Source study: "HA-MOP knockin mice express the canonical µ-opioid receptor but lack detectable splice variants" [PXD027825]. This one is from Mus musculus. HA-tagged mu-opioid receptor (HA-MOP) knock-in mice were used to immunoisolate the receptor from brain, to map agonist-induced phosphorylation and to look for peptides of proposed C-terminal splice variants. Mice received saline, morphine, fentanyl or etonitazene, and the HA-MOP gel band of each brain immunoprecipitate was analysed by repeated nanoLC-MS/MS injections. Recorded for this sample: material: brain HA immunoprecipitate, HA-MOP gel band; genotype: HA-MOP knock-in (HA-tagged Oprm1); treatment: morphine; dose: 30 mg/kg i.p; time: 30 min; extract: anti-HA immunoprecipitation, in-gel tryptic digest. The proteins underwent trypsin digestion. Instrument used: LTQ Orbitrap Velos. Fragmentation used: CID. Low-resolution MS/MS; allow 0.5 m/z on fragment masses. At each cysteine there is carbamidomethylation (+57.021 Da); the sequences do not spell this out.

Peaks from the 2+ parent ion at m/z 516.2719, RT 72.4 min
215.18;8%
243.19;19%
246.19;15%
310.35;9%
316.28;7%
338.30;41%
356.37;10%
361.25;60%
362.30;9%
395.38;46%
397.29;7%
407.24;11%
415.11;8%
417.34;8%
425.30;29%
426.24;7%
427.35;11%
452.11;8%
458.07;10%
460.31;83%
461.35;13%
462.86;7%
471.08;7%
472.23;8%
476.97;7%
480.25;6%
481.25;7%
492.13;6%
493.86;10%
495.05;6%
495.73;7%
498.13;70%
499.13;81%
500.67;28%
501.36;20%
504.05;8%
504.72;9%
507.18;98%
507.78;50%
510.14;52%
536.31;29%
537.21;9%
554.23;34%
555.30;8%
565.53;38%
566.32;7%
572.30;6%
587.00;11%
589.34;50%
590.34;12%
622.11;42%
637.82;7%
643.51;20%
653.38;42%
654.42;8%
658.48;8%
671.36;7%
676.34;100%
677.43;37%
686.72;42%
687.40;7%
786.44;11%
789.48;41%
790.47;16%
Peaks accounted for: 246.19 is y2; 361.25 is y3; 460.31 is y4; 589.34 is y5; 676.34 is y6; 789.48 is y7; 395.38 is y7(2+); 243.19 is b2; 356.37 is b3; 671.36 is b6; 786.44 is b7; 338.30 is b3-H2O; 425.30 is b4-H2O; 653.38 is b6-H2O; 215.18 is a2; 507.18 is p-H2O(2+); 362.30 is y3+i; 426.24 is b4-H2O+i; 461.35 is y4+i; 590.34 is y5+i; 654.42 is b6-H2O+i; 677.43 is y6+i; 790.47 is y7+i
Assignment: ELLSEVDAR [0.99]
Mods: none
Calculated monoisotopic mass: 1030.5295 Da
Error: -0.2 ppm
Matched intensity: 51%
Cleavages seen: 6 of 8
Organism: Mus musculus
Measured neutral mass: 1030.529 Da
Residues whose order the peaks leave open: E1-L2, A8-R9